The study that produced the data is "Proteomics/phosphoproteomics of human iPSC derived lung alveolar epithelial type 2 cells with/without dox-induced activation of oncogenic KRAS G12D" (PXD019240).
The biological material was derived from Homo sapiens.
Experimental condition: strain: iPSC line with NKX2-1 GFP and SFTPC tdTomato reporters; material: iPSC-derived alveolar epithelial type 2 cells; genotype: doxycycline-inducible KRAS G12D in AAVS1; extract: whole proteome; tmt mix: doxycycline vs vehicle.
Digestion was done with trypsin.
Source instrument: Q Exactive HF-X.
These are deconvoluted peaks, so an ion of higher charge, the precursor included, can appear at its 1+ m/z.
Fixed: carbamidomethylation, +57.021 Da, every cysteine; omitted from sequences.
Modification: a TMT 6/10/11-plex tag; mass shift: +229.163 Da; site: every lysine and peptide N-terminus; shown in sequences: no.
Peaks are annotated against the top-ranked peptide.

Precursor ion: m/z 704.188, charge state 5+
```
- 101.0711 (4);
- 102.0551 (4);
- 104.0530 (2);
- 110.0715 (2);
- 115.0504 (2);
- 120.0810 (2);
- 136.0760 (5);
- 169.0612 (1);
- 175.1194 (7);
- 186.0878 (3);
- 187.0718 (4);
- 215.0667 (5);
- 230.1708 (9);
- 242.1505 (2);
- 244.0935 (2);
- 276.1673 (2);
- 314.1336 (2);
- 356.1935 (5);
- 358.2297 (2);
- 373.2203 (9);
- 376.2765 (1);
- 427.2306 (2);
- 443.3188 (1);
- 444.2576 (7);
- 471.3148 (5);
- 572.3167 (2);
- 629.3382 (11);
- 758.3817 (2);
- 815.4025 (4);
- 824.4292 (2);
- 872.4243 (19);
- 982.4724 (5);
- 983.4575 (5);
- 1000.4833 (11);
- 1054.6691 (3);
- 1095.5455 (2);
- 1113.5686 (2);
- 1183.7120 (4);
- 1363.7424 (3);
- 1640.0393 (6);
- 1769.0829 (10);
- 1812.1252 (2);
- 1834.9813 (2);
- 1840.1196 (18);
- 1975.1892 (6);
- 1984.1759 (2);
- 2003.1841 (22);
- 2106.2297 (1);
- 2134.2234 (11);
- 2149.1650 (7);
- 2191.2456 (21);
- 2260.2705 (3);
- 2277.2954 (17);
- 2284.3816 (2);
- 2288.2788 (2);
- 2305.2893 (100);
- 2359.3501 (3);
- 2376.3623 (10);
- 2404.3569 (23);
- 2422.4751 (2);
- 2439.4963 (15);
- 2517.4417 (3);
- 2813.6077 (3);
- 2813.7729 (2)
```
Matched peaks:
ion	m/z
Q immonium	101.0711
E immonium	102.0551
M immonium	104.0530
int. GG	115.0504
Y immonium	136.0760
int. GE-H2O	169.0612
y(1)+	175.1194
int. QG	186.0878
int. GE	187.0718
tag ion	230.1708
int. LQ	242.1505
int. GGE	244.0935
y(2)+	276.1673
y(3)-NH3+	356.1935
b(2)+	358.2297
y(3)+	373.2203
y(4)-NH3+	427.2306
a(3)+	443.3188
y(4)+	444.2576
b(3)+	471.3148
y(5)+	572.3167
y(6)+	629.3382
y(7)+	758.3817
y(8)+	815.4025
y(9)+	872.4243
y(10)-H2O+	982.4724
y(10)-NH3+	983.4575
y(10)+	1000.4833
b(6)+	1054.6691
y(11)+	1113.5686
b(7)+	1183.7120
b(9)+	1640.0393
b(10)+	1769.0829
a(11)+	1812.1252
b(11)+	1840.1196
a(12)+	1975.1892
b(12)+	2003.1841
a(13)+	2106.2297
b(13)+	2134.2234
b(14)+	2191.2456
a(15)+	2277.2954
b(15)-NH3+	2288.2788
b(15)+	2305.2893
a(16)+	2376.3623
b(16)+	2404.3569
b(17)+	2517.4417
Peptide: AGIPKEEVKEAYMGNVLQGGEGQAPTR (prob. 0.99)
Mods: only the fixed ones | Elemental formula: C145[13C]12H257N38[15N]3O47S | Calculated monoisotopic mass: 3515.9015 Da | Matched intensity: 87% | Backbone bonds with an ion: 22 of 26 | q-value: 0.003 | Protein: Acetyl-CoA acetyltransferase, mitochondrial (ACAT1, P24752) | Protein's organism: Homo sapiens | Order taken from the database: A1-G2, P4-E6, V8-K9